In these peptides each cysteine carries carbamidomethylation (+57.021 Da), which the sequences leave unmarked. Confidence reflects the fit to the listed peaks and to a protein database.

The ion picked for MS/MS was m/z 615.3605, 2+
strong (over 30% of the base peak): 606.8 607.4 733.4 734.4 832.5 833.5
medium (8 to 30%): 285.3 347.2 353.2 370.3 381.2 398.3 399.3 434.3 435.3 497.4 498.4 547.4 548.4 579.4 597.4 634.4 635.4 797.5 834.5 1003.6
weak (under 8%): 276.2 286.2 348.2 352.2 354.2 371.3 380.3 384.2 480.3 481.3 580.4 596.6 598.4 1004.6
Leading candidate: INGIVVSLSATR
Est. probability: 0.99
PTMs: none
Theoretical neutral mass: 1228.7139 Da
Precursor mass error: -6.1 ppm
Bond coverage: 8 of 11
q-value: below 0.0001
Matched peaks: prec-H2O++ (606.8); y7 (733.4); y8 (832.5); y6 (634.4); y4 (434.3); b4 (398.3); b3 (285.3); y3 (347.2); b5 (497.4); a4 (370.3); b4-NH3 (381.2); b6-NH3 (579.4); y5 (547.4); b4-H2O (380.3); b6 (596.6); b5-NH3 (480.3); y2 (276.2)

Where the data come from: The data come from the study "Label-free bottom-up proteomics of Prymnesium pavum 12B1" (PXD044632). In terms of species, the sample is from Prymnesium parvum. Recorded for this sample: strain: 12B1; material: lyophilized cell pellet; extract: tryptic peptides (urea/SDS lysate). The proteins had been digested by trypsin. Fragmentation by CID; spectra measured on Orbitrap Fusion. Fragment m/z values are accurate only to about 0.5.